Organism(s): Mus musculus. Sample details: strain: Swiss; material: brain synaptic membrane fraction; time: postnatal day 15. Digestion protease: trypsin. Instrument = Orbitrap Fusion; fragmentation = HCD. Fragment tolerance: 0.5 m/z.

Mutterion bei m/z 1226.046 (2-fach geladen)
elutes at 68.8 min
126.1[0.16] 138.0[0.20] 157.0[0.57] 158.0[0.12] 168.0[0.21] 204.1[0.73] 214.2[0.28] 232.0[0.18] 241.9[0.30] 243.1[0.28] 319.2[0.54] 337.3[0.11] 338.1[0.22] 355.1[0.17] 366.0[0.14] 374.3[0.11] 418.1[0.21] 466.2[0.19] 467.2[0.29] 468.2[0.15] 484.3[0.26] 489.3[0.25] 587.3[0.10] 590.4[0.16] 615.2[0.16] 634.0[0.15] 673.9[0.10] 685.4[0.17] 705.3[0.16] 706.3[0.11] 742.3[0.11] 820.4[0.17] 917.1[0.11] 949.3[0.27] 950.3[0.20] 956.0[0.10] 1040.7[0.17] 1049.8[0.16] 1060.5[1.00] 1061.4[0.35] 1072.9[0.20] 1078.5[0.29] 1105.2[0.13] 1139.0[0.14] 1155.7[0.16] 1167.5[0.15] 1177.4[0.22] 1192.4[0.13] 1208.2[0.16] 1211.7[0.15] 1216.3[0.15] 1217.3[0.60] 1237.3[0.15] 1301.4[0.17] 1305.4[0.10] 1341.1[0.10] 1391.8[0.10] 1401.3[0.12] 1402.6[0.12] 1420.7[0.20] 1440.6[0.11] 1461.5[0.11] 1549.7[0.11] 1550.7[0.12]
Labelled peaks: y2 at 232.0, y3 at 319.2, y4 at 418.1, y5 at 489.3, y6 at 590.4, y7 at 705.3, y8 at 820.4, y9 at 949.3, y10 at 1078.5, y12 at 1305.4, y13 at 1420.7, y14 at 1549.7, b2 at 241.9, b3 at 355.1, b4 at 484.3, b5 at 615.2, y1-H2O at 157.0, y13-H2O at 1402.6, b3-H2O at 337.3, b3-NH3 at 338.1, b4-H2O at 466.2, b4-NH3 at 467.2, b6-NH3 at 685.4, a2 or y2-H2O at 214.2, a5 or y11-H2O++ at 587.3, p-H2O++ at 1217.3, y9 isotope at 950.3, y14 isotope at 1550.7
Rank 1: QILEMSAEEDNLEEDDTAVSGR - 0.99
Mods: none
Formula: C98H159N27O44S
Bond coverage: 16 of 21
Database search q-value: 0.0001
Protein's organism: Mus musculus
Stretches of unproven order: Q1-I2, S6-E8, N11-L12, G21-R22